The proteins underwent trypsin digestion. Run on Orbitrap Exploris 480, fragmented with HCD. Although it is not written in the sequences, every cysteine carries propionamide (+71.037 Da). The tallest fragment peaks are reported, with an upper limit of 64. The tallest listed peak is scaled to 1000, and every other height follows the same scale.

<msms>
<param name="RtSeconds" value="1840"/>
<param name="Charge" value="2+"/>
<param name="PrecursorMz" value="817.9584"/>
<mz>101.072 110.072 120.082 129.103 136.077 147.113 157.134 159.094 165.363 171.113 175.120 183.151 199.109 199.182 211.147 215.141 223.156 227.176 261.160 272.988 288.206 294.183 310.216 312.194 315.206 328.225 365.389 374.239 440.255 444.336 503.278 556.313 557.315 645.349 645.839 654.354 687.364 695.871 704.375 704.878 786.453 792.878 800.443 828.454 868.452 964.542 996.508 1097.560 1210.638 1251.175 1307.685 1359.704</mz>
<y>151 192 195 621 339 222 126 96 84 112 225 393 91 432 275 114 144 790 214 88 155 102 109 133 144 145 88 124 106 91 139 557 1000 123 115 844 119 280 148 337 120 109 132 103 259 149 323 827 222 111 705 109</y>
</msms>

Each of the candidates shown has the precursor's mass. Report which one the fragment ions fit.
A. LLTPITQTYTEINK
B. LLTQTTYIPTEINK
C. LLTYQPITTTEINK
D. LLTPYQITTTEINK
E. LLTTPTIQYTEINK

(A)

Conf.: confident, 99%
Assigned peaks:
ion	m/z
y11^2+	654.354
y9	1097.560
b2	227.176
y11	1307.685
y1-H2O	129.103
a2	199.182
int. PI-CO	183.151
Y immonium	136.077
y12^2+	704.878
y8	996.508
y12-H2O^2+	695.871
int. PI	211.147
y7	868.452
y10	1210.638
y1	147.113
y2	261.160
Q immonium	101.072
b3	328.225
y4	503.278
int. LTP	312.194
y3	374.239
y11-H2O^2+	645.349
y11-NH3^2+	645.839
int. LT	215.141
int. TP-CO	171.113
b3-H2O	310.216
int. PITQ	440.255
int. LTP-H2O	294.183
int. TP	199.109